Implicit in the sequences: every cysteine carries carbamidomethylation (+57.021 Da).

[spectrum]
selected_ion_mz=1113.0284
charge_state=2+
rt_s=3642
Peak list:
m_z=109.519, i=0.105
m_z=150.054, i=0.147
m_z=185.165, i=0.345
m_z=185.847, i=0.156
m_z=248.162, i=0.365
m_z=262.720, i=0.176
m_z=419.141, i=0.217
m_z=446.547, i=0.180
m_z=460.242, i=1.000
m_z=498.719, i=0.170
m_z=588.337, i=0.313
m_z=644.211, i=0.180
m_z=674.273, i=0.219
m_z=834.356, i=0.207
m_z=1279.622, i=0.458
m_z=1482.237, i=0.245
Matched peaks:
y(2) +TK: 248.162
y(4) +PD: 460.242
y(5) +K: 588.337
y(12): 1279.622
a(2): 185.165
int SDSE: 419.141
Top candidate: VISDSESDIGGSDVEFKPDTK (prob. 60%)

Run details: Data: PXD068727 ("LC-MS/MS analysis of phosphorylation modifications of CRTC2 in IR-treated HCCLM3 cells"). The biological source of the sample is Homo sapiens. Proteins were subjected to digestion with trypsin. Instrument used: Orbitrap Eclipse. Fragmentation used: HCD.